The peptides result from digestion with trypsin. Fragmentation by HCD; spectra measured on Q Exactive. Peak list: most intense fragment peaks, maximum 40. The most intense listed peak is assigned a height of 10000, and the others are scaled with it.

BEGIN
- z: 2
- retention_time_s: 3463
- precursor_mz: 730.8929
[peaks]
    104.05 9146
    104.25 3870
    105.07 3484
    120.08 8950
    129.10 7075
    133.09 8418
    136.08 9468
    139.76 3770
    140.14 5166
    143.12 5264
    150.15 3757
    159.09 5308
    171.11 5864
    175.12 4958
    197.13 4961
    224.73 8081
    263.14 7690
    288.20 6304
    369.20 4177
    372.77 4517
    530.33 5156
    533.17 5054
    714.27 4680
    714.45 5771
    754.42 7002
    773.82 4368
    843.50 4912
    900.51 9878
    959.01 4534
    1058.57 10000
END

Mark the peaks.
175.12 = y1 +R | 288.20 = y2 +I | 530.33 = y4 +LE | 714.45 = y6 +AI | 843.50 = y7 +E | 900.51 = y8 +G | 1058.57 = y10 +SA | 171.11 = b2 +GI | 143.12 = a2 | 104.05 = M immonium

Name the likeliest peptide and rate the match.
GIMTSAGEAILEIR
Estimated probability: 99%

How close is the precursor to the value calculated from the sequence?
The computed m/z is 730.8925; the error is therefore +0.5 ppm.

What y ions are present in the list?
y1, y2, y4, y6, y7, y8 and y10.

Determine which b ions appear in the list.
b2.

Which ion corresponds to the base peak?
That's y10 at m/z 1058.57, in other words the last 10 residues (SAGEAILEIR), charge 1+.